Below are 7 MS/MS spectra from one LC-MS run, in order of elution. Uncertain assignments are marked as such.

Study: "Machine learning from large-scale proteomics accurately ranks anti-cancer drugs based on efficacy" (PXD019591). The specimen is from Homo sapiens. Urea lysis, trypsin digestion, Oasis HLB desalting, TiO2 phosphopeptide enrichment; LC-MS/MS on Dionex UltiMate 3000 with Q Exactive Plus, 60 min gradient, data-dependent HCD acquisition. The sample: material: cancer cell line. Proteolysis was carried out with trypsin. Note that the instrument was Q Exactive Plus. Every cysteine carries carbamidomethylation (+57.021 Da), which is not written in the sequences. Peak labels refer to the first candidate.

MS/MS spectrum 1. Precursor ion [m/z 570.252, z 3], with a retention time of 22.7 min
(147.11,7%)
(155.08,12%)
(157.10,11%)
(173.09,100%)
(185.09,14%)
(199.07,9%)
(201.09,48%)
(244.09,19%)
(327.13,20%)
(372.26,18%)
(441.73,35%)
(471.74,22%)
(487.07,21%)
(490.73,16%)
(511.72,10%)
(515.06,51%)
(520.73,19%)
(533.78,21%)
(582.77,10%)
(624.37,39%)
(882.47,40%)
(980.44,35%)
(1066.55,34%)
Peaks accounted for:
147.11: y1+
157.10: int PS-CO
173.09: a2+
185.09: int PS
201.09: b2+
244.09: int NE
372.26: y3+
441.73: y8-H3PO4++
490.73: y8++
533.78: y10-H3PO4++
582.77: y10++
882.47: y8-H3PO4+
980.44: y8+
1066.55: y10-H3PO4+
Ranked matches:
- AEDGATPSPSNET[+79.9663]PKK, more likely than not
- AEDGATPSPS[+79.9663]NETPKK, less likely

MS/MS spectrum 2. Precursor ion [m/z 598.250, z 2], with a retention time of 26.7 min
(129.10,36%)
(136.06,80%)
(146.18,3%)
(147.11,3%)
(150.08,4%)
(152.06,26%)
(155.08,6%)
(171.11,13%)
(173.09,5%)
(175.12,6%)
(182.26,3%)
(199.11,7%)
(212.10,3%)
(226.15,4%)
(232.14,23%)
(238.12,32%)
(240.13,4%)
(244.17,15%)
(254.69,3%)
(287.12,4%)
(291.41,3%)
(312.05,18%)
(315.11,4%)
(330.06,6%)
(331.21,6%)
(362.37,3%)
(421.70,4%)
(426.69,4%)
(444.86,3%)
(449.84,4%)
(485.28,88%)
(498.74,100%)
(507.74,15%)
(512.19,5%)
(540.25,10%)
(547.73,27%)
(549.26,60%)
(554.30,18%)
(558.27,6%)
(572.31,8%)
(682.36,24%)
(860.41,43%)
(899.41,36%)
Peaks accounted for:
155.08: int PG
171.11: a2+
175.12: y1+
199.11: b2+
232.14: y2+
238.12: b3-H2O+
315.11: int PGC
331.21: y3+
421.70: y8-H3PO4++
485.28: y5+
498.74: y10-H3PO4++
547.73: y10++
549.26: parent-H3PO4++
554.30: y6-H3PO4+
682.36: y7-H3PO4+
899.41: y9-H3PO4+
Ranked matches:
- TPGCQS[+79.9663]PGVGR, almost certain

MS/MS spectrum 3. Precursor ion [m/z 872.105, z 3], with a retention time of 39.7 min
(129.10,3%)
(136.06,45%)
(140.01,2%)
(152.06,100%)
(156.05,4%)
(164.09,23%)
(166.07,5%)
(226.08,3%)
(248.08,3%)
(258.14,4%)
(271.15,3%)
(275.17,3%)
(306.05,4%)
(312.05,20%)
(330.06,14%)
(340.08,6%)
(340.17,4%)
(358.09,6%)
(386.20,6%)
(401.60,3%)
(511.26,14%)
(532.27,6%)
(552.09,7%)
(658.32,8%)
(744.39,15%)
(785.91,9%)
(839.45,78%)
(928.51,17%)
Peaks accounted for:
129.10: y1-H2O+
258.14: y2-NH3+
271.15: b2+
275.17: y2+
340.17: b3-H3PO4+
386.20: y3-NH3+
511.26: b9-H3PO4++
532.27: y4+
658.32: b11++
744.39: b15-H3PO4++
839.45: parent-H3PO4+++
928.51: y8+
Ranked matches:
- RNS[+79.9663]VERPAEPVAGAATPSLVEQQK, highly likely

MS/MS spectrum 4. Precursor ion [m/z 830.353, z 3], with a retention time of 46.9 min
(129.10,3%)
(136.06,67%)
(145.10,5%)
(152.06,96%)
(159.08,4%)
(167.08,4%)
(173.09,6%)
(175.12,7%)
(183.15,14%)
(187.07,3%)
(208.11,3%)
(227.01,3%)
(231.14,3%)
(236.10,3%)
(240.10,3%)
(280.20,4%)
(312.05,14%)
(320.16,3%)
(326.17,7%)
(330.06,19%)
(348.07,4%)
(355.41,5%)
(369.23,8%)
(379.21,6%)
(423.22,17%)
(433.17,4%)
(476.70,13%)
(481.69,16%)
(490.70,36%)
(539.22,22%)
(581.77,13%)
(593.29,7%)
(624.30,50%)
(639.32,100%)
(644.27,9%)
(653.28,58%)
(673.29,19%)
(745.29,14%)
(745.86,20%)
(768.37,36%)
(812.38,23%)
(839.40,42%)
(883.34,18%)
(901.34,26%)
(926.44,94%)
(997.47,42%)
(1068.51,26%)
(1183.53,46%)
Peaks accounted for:
145.10: a2+
159.08: int AS
173.09: b2+
175.12: y1+
187.07: int DA
320.16: y5++
326.17: int PID
379.21: y3+
423.22: int PPID
639.32: y5+
745.29: b7+
745.86: y14++
768.37: y6+
839.40: y7+
901.34: b9-H3PO4+
926.44: y8+
997.47: y9+
1068.51: y10+
1183.53: y11+
Ranked matches:
- TATCHSSSS[+79.9663]PPIDAASAEPYGFR, more likely than not
- TATCHSSS[+79.9663]SPPIDAASAEPYGFR, less likely

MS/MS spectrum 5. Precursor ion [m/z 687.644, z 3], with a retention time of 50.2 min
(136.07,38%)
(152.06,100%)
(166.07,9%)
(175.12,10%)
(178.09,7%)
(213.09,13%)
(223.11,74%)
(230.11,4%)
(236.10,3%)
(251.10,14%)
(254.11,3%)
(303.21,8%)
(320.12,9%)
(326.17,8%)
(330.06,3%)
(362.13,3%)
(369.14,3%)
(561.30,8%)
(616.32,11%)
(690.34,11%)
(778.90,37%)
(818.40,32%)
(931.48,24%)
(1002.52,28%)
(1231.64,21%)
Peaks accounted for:
175.12: y1+
213.09: int PD
223.11: a2+
230.11: int TQ
251.10: b2+
303.21: y2+
320.12: b3-H2O+
326.17: int PDI
561.30: y4+
616.32: y10++
690.34: y5+
778.90: y13++
818.40: y6+
931.48: y7+
1002.52: y8+
1231.64: y10+
Ranked matches:
- SYSS[+79.9663]PDITQAIQEEEKR, about even
- SYS[+79.9663]SPDITQAIQEEEKR, about even

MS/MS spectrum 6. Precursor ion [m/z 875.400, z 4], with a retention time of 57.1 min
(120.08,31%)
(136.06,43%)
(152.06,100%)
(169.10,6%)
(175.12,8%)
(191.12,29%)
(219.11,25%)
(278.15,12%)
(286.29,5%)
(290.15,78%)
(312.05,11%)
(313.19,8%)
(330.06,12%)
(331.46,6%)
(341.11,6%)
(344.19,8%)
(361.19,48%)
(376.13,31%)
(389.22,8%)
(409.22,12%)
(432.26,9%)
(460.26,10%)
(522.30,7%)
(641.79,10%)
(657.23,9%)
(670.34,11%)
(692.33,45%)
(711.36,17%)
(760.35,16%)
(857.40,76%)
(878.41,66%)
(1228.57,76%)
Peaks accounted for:
120.08: imm F
169.10: int AP
175.12: y1+
191.12: a2+
219.11: b2+
290.15: b3+
361.19: b4+
376.13: int PPT[+79.9663]
389.22: int FAAV
409.22: y3+
432.26: a5+
460.26: b5+
522.30: y4+
641.79: y11++
760.35: y14-H3PO4++
857.40: y16-H3PO4++
1228.57: b25++
Ranked matches:
- AFAAVPTSHPPEDAPAQPPT[+79.9663]PGPAAS[+79.9663]PEQLSFR, highly likely

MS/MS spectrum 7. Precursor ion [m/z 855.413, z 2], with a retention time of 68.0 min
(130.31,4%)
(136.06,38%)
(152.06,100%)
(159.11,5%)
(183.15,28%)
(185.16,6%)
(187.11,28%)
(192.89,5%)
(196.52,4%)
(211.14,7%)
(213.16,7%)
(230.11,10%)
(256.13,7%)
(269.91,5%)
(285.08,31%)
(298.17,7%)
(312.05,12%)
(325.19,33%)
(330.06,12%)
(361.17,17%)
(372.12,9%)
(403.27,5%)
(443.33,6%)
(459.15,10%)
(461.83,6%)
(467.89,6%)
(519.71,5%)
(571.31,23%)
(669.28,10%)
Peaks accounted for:
185.16: a2+
187.11: y2-H3PO4+
213.16: b2+
285.08: y2+
298.17: int SPL
325.19: int PLN
361.17: y4-H3PO4+
372.12: y3+
459.15: y4+
571.31: y6-H3PO4+
669.28: y6+
Ranked matches:
- VLTQMGSPLNPISSVS[+79.9663], highly likely
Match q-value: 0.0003